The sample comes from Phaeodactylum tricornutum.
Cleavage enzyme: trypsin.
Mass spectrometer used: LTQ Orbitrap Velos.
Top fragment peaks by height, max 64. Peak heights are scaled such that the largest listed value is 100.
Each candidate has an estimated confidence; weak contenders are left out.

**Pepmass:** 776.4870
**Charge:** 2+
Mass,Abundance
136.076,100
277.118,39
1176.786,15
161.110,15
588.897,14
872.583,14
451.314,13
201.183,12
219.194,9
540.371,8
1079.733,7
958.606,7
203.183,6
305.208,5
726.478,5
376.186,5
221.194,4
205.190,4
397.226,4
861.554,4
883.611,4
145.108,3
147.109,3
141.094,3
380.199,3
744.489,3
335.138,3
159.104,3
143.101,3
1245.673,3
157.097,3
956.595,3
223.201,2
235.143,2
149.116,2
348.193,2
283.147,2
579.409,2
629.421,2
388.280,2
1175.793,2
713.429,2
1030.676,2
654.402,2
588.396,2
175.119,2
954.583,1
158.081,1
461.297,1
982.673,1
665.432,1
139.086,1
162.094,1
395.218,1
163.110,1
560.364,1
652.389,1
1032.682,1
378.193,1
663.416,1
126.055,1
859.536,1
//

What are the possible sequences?
1. [Acetyl]-AYVPPVK[iTRAQ8plex]K[iTRAQ8plex] - secure

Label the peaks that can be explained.
Y immonium 136.08; b2 277.12; a3 348.19; b3 376.19; y1 451.31; y4 2+ 540.37; y5 2+ 588.90; internal PVK[iTRAQ8plex] 629.42; internal PPVK[iTRAQ8plex] 726.48; y2 883.61; y3 982.67; y4 1079.73; y5 1176.79

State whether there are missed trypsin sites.
Missed cleavages: 1; C-terminal to K7.

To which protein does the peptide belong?
Small ribosomal subunit protein uS10 domain-containing protein (PTTT1_LOCUS33164, A0A8J9X5R5), residues 2 to 9.